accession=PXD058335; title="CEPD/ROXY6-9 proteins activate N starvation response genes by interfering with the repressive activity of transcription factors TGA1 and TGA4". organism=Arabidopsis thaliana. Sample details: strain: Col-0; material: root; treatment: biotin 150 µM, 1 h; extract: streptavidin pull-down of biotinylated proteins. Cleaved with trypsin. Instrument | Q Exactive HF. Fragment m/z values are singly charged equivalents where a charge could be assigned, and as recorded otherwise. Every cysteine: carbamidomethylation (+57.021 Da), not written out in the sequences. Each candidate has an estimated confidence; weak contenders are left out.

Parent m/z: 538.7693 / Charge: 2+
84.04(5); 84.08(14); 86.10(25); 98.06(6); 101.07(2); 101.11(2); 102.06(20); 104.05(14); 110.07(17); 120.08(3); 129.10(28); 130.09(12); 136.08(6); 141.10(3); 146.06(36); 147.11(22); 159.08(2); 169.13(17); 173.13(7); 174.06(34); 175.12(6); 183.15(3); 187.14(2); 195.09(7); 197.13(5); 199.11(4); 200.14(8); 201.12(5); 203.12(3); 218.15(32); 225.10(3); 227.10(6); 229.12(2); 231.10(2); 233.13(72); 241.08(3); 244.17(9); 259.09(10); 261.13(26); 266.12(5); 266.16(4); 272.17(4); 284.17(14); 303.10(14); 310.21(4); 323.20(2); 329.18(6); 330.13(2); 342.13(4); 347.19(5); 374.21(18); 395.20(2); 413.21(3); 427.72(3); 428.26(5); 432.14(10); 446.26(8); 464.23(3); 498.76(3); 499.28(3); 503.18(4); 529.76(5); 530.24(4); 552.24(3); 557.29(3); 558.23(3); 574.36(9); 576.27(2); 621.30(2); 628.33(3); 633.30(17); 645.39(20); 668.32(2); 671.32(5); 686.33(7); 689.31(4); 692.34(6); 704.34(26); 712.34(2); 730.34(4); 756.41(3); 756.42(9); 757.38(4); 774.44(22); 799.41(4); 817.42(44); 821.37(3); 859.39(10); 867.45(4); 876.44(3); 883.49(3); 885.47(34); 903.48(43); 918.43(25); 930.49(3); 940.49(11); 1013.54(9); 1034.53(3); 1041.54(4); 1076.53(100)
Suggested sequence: (ac)-MEEAKVEAK
Probability: 99%
Not ruled out: -
Modified residues: acetylation on the N-terminus
Elemental formula: C45H77N11O17S
Calculated mass: 1075.5220 Da
Mass error: +1.9 ppm
Backbone bonds with an ion: 8 of 8
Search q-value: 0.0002
Organism: Arabidopsis thaliana
Observed mass: 1075.524 Da
Marked peaks:
147.11  y1
218.15  y2
347.19  y3
446.26  y4
574.36  y5
645.39  y6
323.20  y6(2+)
774.44  y7
903.48  y8
174.06  b1
303.10  b2
432.14  b3
503.18  b4
730.34  b6
859.39  b7
129.10  y1-18
130.09  y1-17
200.14  y2-18
201.12  y2-17
329.18  y3-18
756.42  y7-18
885.47  y8-18
146.06  a1
529.76  p-18(2+)
1076.53  p
330.13  int(EEA)
84.04  imm(E-18)
84.08  imm(K-17)
101.11  imm(K)
102.06  imm(E)
104.05  imm(M)